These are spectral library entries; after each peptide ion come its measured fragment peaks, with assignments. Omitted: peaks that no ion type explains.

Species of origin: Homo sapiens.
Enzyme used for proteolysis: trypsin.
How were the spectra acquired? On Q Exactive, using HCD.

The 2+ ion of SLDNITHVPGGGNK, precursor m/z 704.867
110.0718	104	immonium H
129.1026	245	y_1-H2O
130.0865	69	y_1-NH3
147.1131	115	y_1
173.1289	505	a_2
201.1239	220	b_2
202.0829	40	internal DN-CO
230.0777	107	internal DN
239.1152	48	internal TH
261.1560	46	y_2
316.1507	131	b_3
318.1772	38	y_3
338.1833	65	internal THV
343.1604	47	internal LDN
375.2005	38	y_4
383.1669	44	internal PGGGN
430.1938	118	b_4
432.2213	56	y_5
512.2496	112	y_6-NH3
515.2829	43	a_5
529.2740	999	y_6
543.2798	50	b_5
628.3436	151	y_7
753.3882	39	a_7
763.3742	60	b_7-H2O
765.3992	116	y_8
781.3841	98	b_7
866.4501	172	y_9
880.4565	123	b_8
Reliability: confident